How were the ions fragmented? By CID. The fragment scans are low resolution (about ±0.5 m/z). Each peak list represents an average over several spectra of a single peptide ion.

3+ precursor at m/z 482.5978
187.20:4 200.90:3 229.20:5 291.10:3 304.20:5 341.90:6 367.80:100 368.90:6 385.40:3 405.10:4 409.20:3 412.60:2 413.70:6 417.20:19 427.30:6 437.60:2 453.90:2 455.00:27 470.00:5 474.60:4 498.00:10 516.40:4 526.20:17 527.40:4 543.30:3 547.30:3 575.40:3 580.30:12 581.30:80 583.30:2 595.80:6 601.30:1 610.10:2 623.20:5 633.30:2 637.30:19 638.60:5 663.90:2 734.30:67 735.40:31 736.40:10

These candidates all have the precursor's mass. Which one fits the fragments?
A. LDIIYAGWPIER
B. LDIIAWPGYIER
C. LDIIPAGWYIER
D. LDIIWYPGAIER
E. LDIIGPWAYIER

Choice B, LDIIAWPGYIER. The number of matched b and y ions is 5 for A, 11 for B, 9 for C, 5 for D and 7 for E.

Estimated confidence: 99%
Peak identities:
ion	m/z
y2	304.20
y3	417.20
y4	580.30
y5	637.30
y6	734.30
y6²⁺	367.80
b2	229.20
b4	455.00
b5	526.20
y6+i	735.40